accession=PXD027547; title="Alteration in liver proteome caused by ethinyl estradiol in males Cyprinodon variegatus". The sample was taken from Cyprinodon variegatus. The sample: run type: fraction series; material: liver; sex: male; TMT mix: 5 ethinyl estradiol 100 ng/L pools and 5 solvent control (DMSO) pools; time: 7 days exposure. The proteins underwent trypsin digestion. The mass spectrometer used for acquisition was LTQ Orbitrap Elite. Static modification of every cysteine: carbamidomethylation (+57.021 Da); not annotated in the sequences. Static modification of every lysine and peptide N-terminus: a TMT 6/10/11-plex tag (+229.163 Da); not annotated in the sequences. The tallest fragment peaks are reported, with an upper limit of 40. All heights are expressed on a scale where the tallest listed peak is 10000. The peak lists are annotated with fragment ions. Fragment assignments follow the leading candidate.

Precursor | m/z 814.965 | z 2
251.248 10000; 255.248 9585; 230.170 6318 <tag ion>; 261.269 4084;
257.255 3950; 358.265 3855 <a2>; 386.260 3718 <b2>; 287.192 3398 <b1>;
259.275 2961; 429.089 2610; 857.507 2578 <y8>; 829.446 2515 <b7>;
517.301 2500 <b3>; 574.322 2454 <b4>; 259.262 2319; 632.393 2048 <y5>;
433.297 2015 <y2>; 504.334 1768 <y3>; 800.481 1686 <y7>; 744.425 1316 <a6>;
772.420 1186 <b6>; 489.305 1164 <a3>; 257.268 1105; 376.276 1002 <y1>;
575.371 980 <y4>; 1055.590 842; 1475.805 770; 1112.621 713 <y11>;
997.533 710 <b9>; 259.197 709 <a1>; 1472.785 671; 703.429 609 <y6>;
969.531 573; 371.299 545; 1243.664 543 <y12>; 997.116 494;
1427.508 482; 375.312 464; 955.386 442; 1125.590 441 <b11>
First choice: GVMGPTGPAGAAGK
Confidence: 99%
Mods: only the fixed ones | Molecular formula: C65[13C]8H123N17[15N]2O20S | Matched intensity: 51% | Bond coverage: 12 of 13 | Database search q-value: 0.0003 | Observed mass: 1627.915 Da | Order taken from the database: P5-T6